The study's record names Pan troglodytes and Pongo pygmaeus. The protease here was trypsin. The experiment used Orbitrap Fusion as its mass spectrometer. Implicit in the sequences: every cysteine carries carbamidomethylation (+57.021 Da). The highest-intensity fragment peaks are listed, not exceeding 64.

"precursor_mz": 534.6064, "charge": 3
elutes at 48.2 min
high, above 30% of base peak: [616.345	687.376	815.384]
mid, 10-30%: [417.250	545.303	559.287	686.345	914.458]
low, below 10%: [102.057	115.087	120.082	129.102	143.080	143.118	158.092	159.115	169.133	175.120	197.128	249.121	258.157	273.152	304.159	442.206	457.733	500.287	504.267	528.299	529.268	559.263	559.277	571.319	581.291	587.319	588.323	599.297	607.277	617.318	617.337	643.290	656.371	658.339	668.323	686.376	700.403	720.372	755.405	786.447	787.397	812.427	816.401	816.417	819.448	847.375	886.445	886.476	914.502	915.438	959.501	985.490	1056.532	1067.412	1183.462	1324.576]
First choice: TRLEADEVAAQLER via the M+1 peak
Estimated confidence: strong
Monoisotopic mass: 1599.8216 Da
Explained intensity: 72%
Cleavages seen: 11 of 13
Neutral mass: 1600.797 Da (M+1 peak)
Residues the ladder does not order: T1-R2, L3-E4
Peaks accounted for:
- 175.120: y1
- 304.159: y2
- 417.250: y3
- 545.303: y4
- 273.152: y4++
- 616.345: y5
- 687.376: y6
- 786.447: y7
- 258.157: b2
- 500.287: b4
- 571.319: b5
- 686.345: b6
- 815.384: b7
- 914.458: b8
- 457.733: b8++
- 985.490: b9
- 1056.532: b10
- 158.092: y1-NH3
- 607.277: y11-NH3++
- 668.323: b6-H2O
- 787.397: a7
- 115.087: int. AA-CO
- 143.080: int. AA